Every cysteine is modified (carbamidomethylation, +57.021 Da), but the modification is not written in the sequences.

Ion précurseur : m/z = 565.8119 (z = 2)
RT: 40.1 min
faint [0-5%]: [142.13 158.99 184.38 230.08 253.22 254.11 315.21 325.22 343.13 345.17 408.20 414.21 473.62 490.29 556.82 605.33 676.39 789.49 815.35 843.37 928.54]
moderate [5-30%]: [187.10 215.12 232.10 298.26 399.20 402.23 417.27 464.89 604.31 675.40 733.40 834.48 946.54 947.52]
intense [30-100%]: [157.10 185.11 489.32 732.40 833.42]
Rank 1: AIITGADSGIGR
Assignment confidence: very strong
Other candidates: none
Elemental formula: C47H83N15O17
Theoretical neutral mass: 1129.6091 Da
Precursor mass error: +0.1 ppm
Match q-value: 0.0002
Precursor neutral mass: 1129.609 Da
Order taken from the database: A1-I2, G11-R12
Matched peaks: y_2+ 232.10; y_3+ 345.17; y_4+ 402.23; y_5+ 489.32; y_6+ 604.31; y_7+ 675.40; y_8+ 732.40; y_9+ 833.42; y_9++ 417.27; y_10+ 946.54; b_2+ 185.11; b_3+ 298.26; b_4+ 399.20; y_2-NH3+ 215.12; y_9-H2O+ 815.35; y_9-H2O++ 408.20; y_10-H2O++ 464.89; a_2+ 157.10; precursor-H2O++ 556.82; y_5+ iso1 490.29; y_6+ iso1 605.33; y_7+ iso1 676.39; y_8+ iso1 733.40; y_9+ iso1 834.48; y_10+ iso1 947.52

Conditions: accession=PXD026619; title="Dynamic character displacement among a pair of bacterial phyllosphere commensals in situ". Organisms in this study: Rhizobium sp. Leaf68 and Sphingomonas sp. Leaf257. Protein digestion was performed with trypsin. Spectra were recorded on Orbitrap Fusion using HCD fragmentation. Expect fragment mass errors of up to 0.5 m/z.